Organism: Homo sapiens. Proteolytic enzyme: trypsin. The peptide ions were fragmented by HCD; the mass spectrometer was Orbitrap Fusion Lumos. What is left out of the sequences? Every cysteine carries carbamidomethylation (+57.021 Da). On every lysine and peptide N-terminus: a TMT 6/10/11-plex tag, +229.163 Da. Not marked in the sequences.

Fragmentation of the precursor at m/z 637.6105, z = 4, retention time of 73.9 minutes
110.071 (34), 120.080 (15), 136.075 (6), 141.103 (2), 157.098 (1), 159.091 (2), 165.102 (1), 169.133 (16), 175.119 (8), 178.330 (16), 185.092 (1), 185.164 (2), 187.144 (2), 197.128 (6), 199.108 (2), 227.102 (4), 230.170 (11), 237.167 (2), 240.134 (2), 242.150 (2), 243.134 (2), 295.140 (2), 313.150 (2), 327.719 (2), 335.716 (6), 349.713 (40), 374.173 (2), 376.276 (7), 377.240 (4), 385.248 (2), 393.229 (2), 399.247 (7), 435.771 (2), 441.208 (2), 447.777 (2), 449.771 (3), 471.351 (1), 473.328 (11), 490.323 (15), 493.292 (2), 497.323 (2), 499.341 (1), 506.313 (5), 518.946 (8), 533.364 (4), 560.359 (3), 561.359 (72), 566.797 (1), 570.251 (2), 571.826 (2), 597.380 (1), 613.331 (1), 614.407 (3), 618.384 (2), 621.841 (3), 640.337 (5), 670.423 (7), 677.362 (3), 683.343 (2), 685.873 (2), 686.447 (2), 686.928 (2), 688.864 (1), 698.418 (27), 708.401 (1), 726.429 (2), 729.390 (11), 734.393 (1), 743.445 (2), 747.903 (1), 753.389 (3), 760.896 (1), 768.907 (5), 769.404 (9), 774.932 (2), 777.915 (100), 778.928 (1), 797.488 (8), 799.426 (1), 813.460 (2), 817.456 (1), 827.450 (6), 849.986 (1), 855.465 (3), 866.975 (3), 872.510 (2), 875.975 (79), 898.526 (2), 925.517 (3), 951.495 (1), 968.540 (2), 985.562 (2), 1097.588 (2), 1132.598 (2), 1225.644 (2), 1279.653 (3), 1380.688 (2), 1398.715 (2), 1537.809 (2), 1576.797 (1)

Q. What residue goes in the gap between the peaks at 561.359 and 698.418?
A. The gap amounts to 137.059; the matching residue is histidine (H) at residue mass 137.059.

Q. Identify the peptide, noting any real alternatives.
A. FIAHVPVPSQQEIEEALVRR
Probability: 99%
Alternatives: -

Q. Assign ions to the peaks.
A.
imm(H): 110.071
imm(F): 120.080
internal-PS-CO: 157.098
internal-VP-CO: 169.133
y1: 175.119
internal-PS: 185.092
internal-VP: 197.128
whole tag: 230.170
internal-EI: 243.134
internal-PSQ-H2O: 295.140
internal-PSQ: 313.150
b4^2+: 349.713
b1: 377.240
b5^2+: 399.247
internal-PSQQ: 441.208
b6^2+: 447.777
b2: 490.323
y8^2+: 493.292
y13^3+: 518.946
a3: 533.364
b3: 561.359
internal-PSQQE: 570.251
y5-NH3: 597.380
y10-NH3^2+: 613.331
y5: 614.407
y10^2+: 621.841
a4: 670.423
y11-NH3^2+: 677.362
y11^2+: 685.873
b4: 698.418
b11-H2O^2+: 708.401
y6-NH3: 726.429
y12^2+: 729.390
y6: 743.445
y13-H2O^2+: 768.907
y13-NH3^2+: 769.404
y13^2+: 777.915
b5: 797.488
y14^2+: 827.450
y7-NH3: 855.465
y15-H2O^2+: 866.975
y15^2+: 875.975
y16^2+: 925.517
y9-NH3: 1097.588
y10-NH3: 1225.644
y13-NH3: 1537.809

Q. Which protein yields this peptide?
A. Pre-mRNA-splicing factor ISY1 homolog (ISY1, Q9ULR0), residues 239 to 258.